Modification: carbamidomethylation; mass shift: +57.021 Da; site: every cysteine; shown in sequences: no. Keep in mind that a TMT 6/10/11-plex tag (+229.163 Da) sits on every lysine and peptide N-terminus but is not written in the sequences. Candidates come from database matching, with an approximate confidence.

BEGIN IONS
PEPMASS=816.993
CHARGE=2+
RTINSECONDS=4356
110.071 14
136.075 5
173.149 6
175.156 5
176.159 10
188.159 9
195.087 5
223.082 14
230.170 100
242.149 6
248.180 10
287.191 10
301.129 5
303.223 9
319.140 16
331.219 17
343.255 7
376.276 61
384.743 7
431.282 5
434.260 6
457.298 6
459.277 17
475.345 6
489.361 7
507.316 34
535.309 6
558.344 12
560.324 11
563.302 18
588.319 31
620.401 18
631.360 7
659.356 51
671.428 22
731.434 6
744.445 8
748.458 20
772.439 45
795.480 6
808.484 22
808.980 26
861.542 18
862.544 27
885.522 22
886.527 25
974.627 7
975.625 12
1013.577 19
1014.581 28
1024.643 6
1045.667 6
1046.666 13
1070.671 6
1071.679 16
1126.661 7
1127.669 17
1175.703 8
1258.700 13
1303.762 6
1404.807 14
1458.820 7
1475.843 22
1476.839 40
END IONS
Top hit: TQEAIIQIMK
Confidence in the match: very high
PTMs: only the fixed ones
Formula: C67[13C]8H131N15[15N]2O20S
Calculated monoisotopic mass: 1631.9686 Da
Matched intensity: 54%
Cleavages seen: 9 of 9
Order taken from the database: none
Identified fragments: whole tag (230.170); int. IQ (242.149); a1 (303.223); b1 (331.219); y1 (376.276); b2 (459.277); y2 (507.316); a3 (560.324); b3 (588.319); y3 (620.401); a4 (631.360); b4 (659.356); y4-NH3 (731.434); a5 (744.445); y4 (748.458); b5 (772.439); parent-NH3++ (808.484); parent-NH3++ isotope (808.980); y5 (861.542); b6 (885.522); y6 (974.627); b7 (1013.577); y7 (1045.667); b8 (1126.661)

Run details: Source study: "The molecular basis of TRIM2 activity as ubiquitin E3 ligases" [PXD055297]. The study covers Homo sapiens and Mus musculus. Digestion protease: trypsin. Frag. method: HCD.